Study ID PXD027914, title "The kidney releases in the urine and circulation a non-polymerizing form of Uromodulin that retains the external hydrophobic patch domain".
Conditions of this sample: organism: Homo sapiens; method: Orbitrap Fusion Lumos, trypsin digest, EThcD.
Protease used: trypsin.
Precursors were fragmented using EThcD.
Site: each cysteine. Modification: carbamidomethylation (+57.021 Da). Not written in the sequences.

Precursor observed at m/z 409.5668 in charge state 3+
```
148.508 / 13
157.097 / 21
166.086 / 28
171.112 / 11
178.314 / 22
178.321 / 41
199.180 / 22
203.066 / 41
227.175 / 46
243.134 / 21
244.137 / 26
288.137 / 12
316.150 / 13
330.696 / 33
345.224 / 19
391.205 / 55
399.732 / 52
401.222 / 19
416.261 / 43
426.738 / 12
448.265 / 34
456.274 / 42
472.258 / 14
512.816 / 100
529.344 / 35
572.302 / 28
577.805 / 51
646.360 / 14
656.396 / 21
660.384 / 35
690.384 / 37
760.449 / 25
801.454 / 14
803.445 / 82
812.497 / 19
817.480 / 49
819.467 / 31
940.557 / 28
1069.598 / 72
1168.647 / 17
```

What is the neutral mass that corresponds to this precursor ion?
By the relation M = (m/z − 1.00728) × 3, M is 1225.679 Da.

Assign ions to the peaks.
b2 203.066; b3 316.150; y6 2+ 399.732; z7 2+ 448.265; y7 2+ 456.274; y8 2+ 512.816; z4 572.302; c6 656.396; c7 812.497; c8 940.557; c9 1069.598

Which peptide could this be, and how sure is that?
SDLLPIRQER
Assignment confidence: 0.99

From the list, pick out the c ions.
c6, c7, c8 and c9.

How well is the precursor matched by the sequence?
Compared with the calculated m/z (409.5666), the error amounts to +0.6 ppm.

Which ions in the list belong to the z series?
z4 and z7.